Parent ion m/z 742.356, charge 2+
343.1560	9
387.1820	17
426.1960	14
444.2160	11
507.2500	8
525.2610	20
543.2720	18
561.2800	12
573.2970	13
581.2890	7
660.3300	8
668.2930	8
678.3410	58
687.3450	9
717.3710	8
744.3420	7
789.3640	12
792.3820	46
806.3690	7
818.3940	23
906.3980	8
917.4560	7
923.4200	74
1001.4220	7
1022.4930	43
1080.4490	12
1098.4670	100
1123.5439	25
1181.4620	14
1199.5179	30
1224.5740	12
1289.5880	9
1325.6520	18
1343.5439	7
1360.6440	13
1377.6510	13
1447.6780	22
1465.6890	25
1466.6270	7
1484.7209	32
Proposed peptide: SATTTVMNPKFAES, probability 0.99
Mods: none | Elemental formula: C63H102N16O23S | Theoretical neutral mass: 1482.7024 Da | Backbone bonds with an ion: 8 of 13 | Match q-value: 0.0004 | Protein match: Integrin beta-2 (ITGB2, P05107) | Neutral mass: 1482.697 Da | Residues whose order the peaks leave open: S1-A2, K10-S14
Identified fragments: 343.1560 b(4)-H2O, 444.2160 b(5)-H2O, 507.2500 b(10)-H2O(2+), 543.2720 b(6)-H2O, 561.2800 b(6), 573.2970 int. PKFAE, 581.2890 y(5), 660.3300 y(6)-H2O, 678.3410 y(6), 792.3820 y(7), 806.3690 b(8), 906.3980 y(8)-NH3, 923.4200 y(8), 1022.4930 y(9), 1123.5439 y(10), 1224.5740 y(11), 1325.6520 y(12), 1360.6440 b(13)-H2O

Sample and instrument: Taxonomy: Homo sapiens. Sample conditions: material: pleural effusion cells; clinical group: epithelioid malignant pleural mesothelioma; extract: HLA class I peptides (W6/32 immunoprecipitation). The samples were not digested with a protease. Mass spectrometer used: Bruker Daltonics timsTOF series.